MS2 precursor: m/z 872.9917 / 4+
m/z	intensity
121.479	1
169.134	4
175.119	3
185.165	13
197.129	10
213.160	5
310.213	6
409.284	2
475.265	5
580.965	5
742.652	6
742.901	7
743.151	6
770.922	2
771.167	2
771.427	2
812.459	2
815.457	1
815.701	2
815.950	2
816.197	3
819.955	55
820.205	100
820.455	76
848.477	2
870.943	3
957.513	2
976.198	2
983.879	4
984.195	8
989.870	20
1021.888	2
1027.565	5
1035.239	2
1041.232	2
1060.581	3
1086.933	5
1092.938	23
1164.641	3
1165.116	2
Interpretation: VIPVIPPELRPLVPLDGGRFATSDLNDLYRR - 90%
Modifications: none
Formula: C159H258N44O44
Calculated monoisotopic mass: 3487.9304 Da
Precursor error: +2.1 ppm
Bond coverage: 8 of 30
Fragment annotation:
mz,ion
820.205,y29(4+) iso1
820.455,y29(4+) iso2
819.955,y29(4+)
1092.938,y29(3+)
989.870,y26(3+)
185.165,a2
310.213,b3
475.265,y7(2+)
580.965,y15(3+)
1027.565,y27(3+)
213.160,b2
175.119,y1
870.943,y15(2+)
1060.581,y28(3+)
409.284,b4
957.513,y25(3+)

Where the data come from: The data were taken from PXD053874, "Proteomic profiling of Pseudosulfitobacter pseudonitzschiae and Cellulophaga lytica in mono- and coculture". Species listed for the study: Cellulophaga lytica and Pseudosulfitobacter pseudonitzschiae. The sample: material: cells from agar colonies; medium: RMAR agar (1.2% agar). Protease for the digest: trypsin. Acquisition details: instrument Orbitrap Exploris 480, fragmentation HCD.